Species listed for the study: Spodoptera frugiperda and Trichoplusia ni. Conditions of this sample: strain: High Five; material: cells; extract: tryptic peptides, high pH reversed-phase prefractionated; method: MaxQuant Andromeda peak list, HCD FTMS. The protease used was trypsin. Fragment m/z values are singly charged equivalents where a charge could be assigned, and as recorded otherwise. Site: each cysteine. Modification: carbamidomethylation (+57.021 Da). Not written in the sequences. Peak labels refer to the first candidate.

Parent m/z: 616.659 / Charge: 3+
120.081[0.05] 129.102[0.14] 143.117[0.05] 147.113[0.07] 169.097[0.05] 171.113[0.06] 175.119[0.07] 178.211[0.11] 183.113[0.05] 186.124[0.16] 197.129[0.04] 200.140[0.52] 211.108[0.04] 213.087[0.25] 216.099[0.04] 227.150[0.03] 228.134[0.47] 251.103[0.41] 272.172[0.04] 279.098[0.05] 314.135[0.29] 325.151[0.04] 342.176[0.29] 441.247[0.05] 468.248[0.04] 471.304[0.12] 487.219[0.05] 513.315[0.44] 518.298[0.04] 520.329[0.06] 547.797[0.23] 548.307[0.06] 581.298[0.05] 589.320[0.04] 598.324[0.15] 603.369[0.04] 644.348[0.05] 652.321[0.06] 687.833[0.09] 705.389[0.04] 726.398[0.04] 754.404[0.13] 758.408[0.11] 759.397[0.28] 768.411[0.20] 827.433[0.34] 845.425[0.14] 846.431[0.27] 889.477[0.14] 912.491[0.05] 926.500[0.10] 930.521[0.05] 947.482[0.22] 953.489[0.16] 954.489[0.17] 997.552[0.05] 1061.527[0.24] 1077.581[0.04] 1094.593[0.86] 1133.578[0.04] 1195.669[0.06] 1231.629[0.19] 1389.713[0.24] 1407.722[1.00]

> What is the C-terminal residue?
Lysine, i.e. K.

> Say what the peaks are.
y13 (1407.72), y10 (1094.59), a2 (200.14), b2 (228.13), y7 (827.43), PDT internal (314.14), b3 (342.18), PD internal (213.09), y13-18 (1389.71), y10(2+) (547.80), y11(2+) (598.32), y1-18 (129.10), y8 (926.50), y1 (147.11), AV internal (171.11), b4 (441.25), PA internal (169.10), AV-28 internal (143.12), y9 (997.55), y6 (726.40), y11-18(2+) (589.32), y10-17 (1077.58), b3-17 (325.15), b2-17 (211.11), VP internal (197.13)

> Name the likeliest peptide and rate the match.
NLNVPDTPAVTSHNLQK
Confidence in the match: 99%